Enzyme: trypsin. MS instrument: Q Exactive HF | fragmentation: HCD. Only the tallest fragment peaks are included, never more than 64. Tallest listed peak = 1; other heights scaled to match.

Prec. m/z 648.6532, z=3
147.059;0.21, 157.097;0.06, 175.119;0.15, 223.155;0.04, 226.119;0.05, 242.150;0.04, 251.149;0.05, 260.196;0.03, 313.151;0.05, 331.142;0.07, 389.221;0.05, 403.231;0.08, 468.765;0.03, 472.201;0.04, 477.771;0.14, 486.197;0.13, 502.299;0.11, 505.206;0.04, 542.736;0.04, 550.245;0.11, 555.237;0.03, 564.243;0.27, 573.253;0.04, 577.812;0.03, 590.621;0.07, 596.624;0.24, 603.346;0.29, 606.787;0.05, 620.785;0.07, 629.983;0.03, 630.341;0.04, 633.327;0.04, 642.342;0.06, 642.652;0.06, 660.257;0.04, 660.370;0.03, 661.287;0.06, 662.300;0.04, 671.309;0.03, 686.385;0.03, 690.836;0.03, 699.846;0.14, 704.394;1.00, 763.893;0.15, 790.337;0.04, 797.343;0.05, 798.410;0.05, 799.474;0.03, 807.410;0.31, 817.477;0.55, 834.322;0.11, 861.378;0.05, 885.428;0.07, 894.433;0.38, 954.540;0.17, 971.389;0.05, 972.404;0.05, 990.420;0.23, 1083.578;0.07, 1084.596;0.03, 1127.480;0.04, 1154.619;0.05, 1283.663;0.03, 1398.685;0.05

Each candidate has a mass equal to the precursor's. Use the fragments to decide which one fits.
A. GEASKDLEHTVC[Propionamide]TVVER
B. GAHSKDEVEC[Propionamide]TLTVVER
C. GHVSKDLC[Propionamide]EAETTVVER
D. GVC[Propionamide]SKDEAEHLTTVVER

D, GVC[Propionamide]SKDEAEHLTTVVER.

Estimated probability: 0.90
Interpreted peaks: y1 +R at 175.119 | y3 +VE at 403.231 | y4 +V at 502.299 | y5 +T at 603.346 | y6 +T at 704.394 | y7 +L at 817.477 | y8 +H at 954.540 | y8²⁺ at 477.771 | y9 +E at 1083.578 | y10 +A at 1154.619 | y10²⁺ at 577.812 | y11 +E at 1283.663 | y12 +D at 1398.685 | y12²⁺ at 699.846 | y13²⁺ +K at 763.893 | y14²⁺ +S at 807.410 | y15²⁺ +C[Propionamide] at 894.433 | y15³⁺ at 596.624 | b2 +GV at 157.097 | b3 +C[Propionamide] at 331.142 | b7 at 790.337 | b8 +A at 861.378 | b9 +E at 990.420 | b10 +H at 1127.480 | b10²⁺ at 564.243 | b11²⁺ +L at 620.785 | b12²⁺ +T at 671.309 | b16²⁺ at 885.428 | y6-H2O at 686.385 | y7-H2O at 799.474 | y8-H2O²⁺ at 468.765 | y11-H2O²⁺ at 633.327 | y12-H2O²⁺ at 690.836 | y14-H2O²⁺ at 798.410 | b9-H2O at 972.404 | b10-H2O²⁺ at 555.237 | b12-H2O²⁺ at 662.300 | precursor-H2O³⁺ at 642.652 | HL-CO internal at 223.155 | HL internal at 251.149 | C[Propionamide]SKD internal at 505.206